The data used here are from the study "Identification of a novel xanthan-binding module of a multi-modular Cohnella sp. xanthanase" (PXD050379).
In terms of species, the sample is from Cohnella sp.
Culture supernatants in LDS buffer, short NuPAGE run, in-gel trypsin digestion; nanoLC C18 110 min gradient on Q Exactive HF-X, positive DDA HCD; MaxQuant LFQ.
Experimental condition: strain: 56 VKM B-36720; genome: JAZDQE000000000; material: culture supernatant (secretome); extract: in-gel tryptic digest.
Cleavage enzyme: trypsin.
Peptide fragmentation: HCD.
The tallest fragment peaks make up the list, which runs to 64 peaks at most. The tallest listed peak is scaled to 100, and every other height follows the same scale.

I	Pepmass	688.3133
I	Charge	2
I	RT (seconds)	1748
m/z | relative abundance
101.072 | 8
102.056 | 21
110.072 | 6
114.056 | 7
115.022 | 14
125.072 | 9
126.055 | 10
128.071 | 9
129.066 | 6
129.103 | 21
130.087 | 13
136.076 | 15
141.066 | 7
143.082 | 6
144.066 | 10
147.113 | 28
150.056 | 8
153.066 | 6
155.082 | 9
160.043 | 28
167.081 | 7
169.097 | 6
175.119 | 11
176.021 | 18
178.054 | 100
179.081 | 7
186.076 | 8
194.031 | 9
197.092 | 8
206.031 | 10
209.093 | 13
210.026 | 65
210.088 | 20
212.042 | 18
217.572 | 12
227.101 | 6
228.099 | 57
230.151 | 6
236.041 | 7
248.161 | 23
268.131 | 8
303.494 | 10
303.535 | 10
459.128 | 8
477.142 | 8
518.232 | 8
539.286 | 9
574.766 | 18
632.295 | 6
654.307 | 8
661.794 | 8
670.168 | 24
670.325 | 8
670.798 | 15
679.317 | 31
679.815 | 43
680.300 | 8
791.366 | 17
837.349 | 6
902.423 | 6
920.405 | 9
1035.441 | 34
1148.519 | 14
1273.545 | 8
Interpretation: (+42.01)-ANIDEHDYQTK
Posterior probability: 0.80
Not ruled out: none found
Ions assigned: 228.099 (b2) | 679.815 (prec-H2O++ 13C) | 1035.441 (y8) | 679.317 (prec-H2O++) | 147.113 (y1) | 248.161 (y2) | 102.056 (imm. E) | 129.103 (y1-H2O) | 210.088 (b2-H2O) | 574.766 (y9++) | 791.366 (y6) | 136.076 (imm. Y) | 1148.519 (y9) | 130.087 (y1-NH3) | 920.405 (y7) | 539.286 (y4) | 654.307 (y5) | 518.232 (y8++) | 101.072 (imm. Q) | 114.056 (b1) | 110.072 (imm. H) | 230.151 (y2-H2O) | 837.349 (b7)